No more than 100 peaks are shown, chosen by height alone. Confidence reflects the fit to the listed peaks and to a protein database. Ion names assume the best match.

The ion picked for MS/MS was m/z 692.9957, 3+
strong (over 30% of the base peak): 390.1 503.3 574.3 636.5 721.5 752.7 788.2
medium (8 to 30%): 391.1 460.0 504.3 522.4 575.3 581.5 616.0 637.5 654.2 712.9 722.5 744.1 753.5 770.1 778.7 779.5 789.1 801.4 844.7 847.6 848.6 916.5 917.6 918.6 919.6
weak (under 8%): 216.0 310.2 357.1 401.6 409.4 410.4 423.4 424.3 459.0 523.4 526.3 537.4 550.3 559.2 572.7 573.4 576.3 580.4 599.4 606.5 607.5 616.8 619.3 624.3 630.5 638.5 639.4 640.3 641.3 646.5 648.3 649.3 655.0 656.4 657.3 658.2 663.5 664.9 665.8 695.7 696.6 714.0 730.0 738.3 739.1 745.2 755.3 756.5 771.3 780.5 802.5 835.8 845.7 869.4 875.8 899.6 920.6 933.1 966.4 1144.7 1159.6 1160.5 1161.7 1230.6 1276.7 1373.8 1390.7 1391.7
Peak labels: y2 390.1; y3 503.3; y4 574.3; y6 801.4; y7 916.5; y8 1159.6; y8^2+ 580.4; y9 1230.6; y9^2+ 616.0; y11^2+ 721.5; y12^2+ 778.7; b3 310.2; b4 409.4; b5 522.4; b6 636.5; b8 847.6; b8^2+ 424.3; b9 918.6; b9^2+ 460.0; b10 1161.7; b10^2+ 581.5; b11 1276.7; b12 1390.7; b13^2+ 752.7; b14^2+ 788.2; b15^2+ 844.7; y2 isotope 391.1; y3 isotope 504.3; b5 isotope 523.4; y4 isotope 575.3; b6 isotope 637.5; y6 isotope 802.5; b8 isotope 848.6; y7 isotope 917.6; b9 isotope 919.6; y8 isotope 1160.5; b12 isotope 1391.7
Peptide call: VPIVINPNAY[Phospho]DNLAIY[Phospho]K, confident
Theoretical neutral mass: 2075.9734 Da
Intensity explained: 66%
Cleavages seen: 12 of 16
Order not fixed by the main ion series: V1-I3, P7-N8, Y16-K17

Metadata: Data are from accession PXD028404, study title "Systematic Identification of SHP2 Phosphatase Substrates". The biological material was derived from Homo sapiens. Recorded for this sample: strain: HEK293 SHP2 knockout; material: cells; genotype: SHP2 C459S/D425A substrate-trapping mutant; treatment: EGF; extract: global, PT66 phosphotyrosine antibody and PolyMAC enrichment. Protein digestion was performed with trypsin. Fragmentation was carried out by CID, with LTQ Orbitrap Velos as the instrument. The fragment scans are low resolution (about ±0.5 m/z).